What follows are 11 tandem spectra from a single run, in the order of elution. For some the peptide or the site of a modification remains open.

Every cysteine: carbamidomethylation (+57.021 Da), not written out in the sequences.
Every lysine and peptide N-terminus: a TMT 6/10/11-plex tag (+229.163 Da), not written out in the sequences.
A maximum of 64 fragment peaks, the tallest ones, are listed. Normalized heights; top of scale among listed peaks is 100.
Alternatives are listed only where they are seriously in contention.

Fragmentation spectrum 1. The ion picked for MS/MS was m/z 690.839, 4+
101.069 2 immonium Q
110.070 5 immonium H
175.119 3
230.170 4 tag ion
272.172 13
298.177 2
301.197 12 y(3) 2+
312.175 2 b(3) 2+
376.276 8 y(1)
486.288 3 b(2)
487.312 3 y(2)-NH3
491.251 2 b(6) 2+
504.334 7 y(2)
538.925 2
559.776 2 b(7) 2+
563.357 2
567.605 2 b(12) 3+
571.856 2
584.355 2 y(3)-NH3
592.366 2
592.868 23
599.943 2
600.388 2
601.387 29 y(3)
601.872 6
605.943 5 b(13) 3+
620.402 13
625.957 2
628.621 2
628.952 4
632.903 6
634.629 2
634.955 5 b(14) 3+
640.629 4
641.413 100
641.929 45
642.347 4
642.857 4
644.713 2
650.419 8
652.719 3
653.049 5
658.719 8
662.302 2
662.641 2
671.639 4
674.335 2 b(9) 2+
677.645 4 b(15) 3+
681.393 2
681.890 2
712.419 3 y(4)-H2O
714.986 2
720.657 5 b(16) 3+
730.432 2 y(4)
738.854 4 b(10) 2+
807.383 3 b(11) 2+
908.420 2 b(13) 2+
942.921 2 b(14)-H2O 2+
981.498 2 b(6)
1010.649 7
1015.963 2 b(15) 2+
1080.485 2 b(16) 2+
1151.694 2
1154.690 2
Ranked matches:
1. QQHTQEHTQEHSDSQEPQK, very strong, 99%
Protein: Peroxisome assembly protein 26 (Pex26, Q8BGI5)
Position in protein: 200-218
Residues the ladder does not order: Q1-Q2, T4-E6, T8-Q9

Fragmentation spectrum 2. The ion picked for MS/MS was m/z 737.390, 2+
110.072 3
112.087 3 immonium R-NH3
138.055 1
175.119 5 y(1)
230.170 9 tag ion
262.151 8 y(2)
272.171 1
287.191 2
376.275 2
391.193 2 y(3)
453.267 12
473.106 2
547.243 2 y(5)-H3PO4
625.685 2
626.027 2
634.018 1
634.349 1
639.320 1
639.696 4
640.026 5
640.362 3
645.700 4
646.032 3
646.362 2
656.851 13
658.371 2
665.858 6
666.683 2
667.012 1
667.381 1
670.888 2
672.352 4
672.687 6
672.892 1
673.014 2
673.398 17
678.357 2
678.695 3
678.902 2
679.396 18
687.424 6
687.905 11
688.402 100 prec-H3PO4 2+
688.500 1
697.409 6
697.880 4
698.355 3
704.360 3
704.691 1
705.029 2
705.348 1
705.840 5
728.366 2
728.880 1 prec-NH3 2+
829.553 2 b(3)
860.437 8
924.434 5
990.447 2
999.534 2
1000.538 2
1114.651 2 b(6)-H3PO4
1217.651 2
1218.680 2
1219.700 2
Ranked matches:
1. KLES(ph)SESR, weak, 50%
2. KLESS(ph)ESR, weak, 45%
Localization is not certain.
Protein: Prelamin-A/C (Lmna, P48678)
Position in protein: 420-427

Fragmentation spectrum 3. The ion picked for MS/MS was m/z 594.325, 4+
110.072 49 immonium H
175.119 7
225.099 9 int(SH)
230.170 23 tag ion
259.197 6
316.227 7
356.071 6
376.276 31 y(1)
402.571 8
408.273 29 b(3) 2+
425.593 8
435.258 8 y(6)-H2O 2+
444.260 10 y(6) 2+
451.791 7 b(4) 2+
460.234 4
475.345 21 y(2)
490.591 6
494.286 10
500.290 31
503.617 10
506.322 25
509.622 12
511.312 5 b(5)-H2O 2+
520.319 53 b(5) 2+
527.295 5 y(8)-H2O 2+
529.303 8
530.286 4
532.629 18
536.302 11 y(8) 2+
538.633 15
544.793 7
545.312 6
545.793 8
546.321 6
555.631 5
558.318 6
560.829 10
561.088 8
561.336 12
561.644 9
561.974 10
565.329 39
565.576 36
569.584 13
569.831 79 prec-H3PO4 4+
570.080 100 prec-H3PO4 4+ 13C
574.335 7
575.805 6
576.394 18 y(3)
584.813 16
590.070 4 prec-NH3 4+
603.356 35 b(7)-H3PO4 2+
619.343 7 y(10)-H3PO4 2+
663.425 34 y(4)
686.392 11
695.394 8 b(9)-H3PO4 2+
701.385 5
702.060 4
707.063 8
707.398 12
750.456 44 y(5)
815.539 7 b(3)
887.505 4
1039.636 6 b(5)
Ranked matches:
1. KIDSHPS(ph)PSHSSTVK, very strong, 98%
Protein: THO complex subunit 2 (Thoc2, B1AZI6)
Position in protein: 1411-1425
Residues the ladder does not order: K1-D3, P6-S7, P8-S9

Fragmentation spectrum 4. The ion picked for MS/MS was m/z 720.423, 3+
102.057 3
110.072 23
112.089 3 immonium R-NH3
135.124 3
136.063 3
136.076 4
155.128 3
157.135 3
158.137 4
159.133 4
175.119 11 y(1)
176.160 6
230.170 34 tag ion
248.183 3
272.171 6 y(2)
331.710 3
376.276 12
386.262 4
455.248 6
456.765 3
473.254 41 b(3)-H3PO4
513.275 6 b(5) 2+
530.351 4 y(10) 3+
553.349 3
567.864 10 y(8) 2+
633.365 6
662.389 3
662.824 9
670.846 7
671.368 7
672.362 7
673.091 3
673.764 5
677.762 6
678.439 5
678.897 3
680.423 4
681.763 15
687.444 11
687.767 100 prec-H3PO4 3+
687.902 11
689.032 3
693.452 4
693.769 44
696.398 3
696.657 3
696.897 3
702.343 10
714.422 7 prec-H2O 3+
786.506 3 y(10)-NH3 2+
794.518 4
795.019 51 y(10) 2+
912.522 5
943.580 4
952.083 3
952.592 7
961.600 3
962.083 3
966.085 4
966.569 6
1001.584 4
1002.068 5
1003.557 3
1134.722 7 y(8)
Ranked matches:
1. SSS(ph)PKPKPLPTPR, moderate, 75%
2. S(ph)SSPKPKPLPTPR, very weak, 10%
Localization is not certain.
Protein: E3 ubiquitin-protein ligase MYCBP2 (Mycbp2, Q7TPH6)
Position in protein: 2891-2903

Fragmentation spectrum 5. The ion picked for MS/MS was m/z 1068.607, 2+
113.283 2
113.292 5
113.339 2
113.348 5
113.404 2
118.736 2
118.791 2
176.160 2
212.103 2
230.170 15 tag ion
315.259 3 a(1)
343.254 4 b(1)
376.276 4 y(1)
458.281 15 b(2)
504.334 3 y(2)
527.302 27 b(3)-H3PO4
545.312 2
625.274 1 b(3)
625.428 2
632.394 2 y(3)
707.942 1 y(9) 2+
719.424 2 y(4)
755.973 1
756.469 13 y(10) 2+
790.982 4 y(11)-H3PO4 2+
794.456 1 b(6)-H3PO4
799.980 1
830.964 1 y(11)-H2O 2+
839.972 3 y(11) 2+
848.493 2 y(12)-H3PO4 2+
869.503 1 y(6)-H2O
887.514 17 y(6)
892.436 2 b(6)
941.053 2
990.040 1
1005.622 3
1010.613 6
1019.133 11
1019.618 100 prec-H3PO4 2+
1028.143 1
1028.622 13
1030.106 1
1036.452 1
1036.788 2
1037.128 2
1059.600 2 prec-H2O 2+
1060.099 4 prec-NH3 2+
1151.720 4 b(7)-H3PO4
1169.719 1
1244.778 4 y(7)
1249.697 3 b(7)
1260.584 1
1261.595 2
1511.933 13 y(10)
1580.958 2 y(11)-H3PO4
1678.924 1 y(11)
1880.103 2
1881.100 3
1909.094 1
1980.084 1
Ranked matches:
1. IDS(ph)PGLKPASQQK, very strong, 99%
Protein: Tight junction protein 1 (Tjp1, P39447)
Position in protein: 910-922
Residues the ladder does not order: G5-L6, P8-A9

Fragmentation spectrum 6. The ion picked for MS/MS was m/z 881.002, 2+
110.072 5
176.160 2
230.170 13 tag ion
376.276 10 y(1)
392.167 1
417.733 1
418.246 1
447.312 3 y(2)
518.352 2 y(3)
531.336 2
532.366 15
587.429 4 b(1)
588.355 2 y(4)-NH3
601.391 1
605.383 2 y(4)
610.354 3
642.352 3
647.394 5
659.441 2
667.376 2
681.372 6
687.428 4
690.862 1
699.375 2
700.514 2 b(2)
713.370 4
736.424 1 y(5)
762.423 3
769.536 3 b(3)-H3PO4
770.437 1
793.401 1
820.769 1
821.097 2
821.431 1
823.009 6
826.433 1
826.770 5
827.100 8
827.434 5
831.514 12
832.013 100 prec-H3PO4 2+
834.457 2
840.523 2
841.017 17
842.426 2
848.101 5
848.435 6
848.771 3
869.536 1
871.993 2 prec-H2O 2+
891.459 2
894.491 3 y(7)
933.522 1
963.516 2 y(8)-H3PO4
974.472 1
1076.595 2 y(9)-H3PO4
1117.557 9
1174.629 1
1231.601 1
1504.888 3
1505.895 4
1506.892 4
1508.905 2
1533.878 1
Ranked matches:
1. KLS(ph)SAMSAAK, strong, 95%
Protein: Malate dehydrogenase, cytoplasmic (Mdh1, P14152)
Position in protein: 239-248
Residues the ladder does not order: S4-A5

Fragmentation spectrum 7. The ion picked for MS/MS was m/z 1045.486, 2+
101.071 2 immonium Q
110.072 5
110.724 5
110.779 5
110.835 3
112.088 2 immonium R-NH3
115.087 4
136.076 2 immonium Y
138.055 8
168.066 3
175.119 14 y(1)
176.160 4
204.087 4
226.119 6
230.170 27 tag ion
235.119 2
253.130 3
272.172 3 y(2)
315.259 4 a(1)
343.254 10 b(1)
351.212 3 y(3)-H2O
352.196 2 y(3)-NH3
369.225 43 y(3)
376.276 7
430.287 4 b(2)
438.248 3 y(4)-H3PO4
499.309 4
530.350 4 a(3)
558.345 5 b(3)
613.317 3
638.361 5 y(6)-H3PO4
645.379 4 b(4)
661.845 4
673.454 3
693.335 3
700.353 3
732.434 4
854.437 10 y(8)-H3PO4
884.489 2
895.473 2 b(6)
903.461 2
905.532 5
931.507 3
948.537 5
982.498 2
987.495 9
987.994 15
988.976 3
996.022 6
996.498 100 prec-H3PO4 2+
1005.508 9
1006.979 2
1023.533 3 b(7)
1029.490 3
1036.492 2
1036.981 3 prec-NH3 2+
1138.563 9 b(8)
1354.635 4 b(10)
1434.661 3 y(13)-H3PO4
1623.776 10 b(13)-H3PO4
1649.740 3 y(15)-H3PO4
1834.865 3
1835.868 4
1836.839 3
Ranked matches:
1. LSQSSYQDSESLS(ph)PPR, very strong, 98%
Protein: Lamina-associated polypeptide 2, isoforms alpha/zeta (Tmpo, Q61033)
Position in protein: 410-425
Residues the ladder does not order: S5-Y6, S9-E10, S11-S13

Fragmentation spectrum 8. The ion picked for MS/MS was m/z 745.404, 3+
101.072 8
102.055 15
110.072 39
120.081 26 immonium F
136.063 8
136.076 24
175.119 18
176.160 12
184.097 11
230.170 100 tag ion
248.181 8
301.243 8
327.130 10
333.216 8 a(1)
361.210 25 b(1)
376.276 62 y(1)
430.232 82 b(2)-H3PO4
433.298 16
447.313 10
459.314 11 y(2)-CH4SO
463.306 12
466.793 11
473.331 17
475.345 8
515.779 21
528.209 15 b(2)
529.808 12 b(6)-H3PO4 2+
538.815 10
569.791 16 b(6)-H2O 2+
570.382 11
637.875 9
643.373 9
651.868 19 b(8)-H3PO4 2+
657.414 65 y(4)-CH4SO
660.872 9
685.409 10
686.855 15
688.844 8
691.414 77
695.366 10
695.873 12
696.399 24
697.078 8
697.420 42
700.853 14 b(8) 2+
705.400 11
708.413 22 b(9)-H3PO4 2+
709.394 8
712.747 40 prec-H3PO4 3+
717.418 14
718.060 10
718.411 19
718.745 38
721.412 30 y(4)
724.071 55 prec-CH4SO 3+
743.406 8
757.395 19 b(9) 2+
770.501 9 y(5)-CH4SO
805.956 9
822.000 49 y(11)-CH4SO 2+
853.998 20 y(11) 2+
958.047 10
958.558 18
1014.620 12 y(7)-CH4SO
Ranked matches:
1. MS(ph)PSKSPFLPTM(ox)K, very strong, 99%
Protein: AT-rich interactive domain-containing protein 1B (Arid1b, E9Q4N7)
Position in protein: 1624-1636
Residues the ladder does not order: P3-F8, P10-M12

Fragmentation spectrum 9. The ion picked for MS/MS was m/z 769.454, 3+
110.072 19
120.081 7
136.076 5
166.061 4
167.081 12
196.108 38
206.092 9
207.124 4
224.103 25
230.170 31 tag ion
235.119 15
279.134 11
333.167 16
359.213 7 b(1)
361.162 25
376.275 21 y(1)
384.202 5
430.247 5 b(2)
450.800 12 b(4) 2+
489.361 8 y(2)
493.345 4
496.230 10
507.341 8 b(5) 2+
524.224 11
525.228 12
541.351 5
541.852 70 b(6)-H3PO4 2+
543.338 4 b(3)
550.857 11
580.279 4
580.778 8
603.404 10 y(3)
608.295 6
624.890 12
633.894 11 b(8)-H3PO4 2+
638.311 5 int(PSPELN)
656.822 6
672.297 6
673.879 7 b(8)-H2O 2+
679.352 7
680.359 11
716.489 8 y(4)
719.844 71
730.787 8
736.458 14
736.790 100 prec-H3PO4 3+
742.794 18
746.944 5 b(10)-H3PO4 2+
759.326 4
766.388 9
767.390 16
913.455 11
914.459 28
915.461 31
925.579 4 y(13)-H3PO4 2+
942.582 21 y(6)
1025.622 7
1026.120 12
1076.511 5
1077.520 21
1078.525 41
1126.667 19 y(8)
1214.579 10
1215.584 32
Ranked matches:
1. EALKIS(ph)PSPELNLK, very strong, 98%
Residues the ladder does not order: P7-S8, P9-E10

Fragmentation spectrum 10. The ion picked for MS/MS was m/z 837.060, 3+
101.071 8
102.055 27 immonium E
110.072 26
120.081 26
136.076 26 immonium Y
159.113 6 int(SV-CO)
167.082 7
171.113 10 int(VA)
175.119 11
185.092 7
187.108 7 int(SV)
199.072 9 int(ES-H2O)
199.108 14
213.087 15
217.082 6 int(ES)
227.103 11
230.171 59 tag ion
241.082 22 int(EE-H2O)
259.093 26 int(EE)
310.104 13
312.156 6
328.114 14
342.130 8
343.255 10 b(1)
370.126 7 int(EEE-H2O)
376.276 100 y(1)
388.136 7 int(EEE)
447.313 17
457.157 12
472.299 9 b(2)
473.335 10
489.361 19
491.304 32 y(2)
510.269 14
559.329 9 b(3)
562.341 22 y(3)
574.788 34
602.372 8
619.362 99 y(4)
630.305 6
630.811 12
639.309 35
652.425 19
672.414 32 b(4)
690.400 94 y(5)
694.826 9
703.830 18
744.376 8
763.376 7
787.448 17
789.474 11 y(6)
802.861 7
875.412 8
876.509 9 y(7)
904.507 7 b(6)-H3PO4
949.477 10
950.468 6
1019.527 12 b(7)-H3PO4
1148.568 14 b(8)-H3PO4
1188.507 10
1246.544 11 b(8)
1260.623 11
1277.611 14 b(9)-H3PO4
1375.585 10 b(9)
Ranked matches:
1. LESLYS(ph)DEEEESVAGADK, very strong, 99%
Protein: Solute carrier family 12 member 4 (Slc12a4, Q9JIS8)
Position in protein: 962-979
Residues the ladder does not order: Y5-E8

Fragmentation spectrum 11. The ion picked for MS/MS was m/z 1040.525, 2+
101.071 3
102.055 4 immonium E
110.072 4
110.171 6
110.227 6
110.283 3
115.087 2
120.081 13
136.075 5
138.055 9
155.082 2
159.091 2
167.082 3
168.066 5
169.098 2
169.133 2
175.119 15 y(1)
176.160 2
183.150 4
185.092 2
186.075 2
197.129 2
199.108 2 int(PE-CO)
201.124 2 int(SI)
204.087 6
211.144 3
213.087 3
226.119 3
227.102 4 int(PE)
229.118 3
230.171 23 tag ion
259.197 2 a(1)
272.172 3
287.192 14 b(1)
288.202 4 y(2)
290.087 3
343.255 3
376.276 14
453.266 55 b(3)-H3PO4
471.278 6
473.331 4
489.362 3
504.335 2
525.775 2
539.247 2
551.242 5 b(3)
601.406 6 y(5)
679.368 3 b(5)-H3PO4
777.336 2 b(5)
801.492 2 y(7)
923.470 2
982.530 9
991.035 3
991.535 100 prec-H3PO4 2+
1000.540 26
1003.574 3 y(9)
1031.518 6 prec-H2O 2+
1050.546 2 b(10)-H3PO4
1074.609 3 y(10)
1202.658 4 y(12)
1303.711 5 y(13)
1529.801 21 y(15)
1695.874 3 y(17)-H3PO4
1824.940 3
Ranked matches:
1. GPS(ph)PETGAAAMAESIIIR, very strong, 99%
Protein: Nuclear protein localization protein 4 homolog (Nploc4, A0A991EQV5)
Position in protein: 34-51
Residues the ladder does not order: P2-S3, P4-E5, G7-A8, A10-M11, A12-E13, S14-I16

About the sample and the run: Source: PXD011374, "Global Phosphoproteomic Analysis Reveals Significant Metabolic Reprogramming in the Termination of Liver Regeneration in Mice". Taxonomy: Mus musculus. The sample: material: liver; extract: phosphopeptides (IMAC enrichment). Proteins were cut into peptides with trypsin. The instrument was Q Exactive Plus, and the fragmentation method was HCD.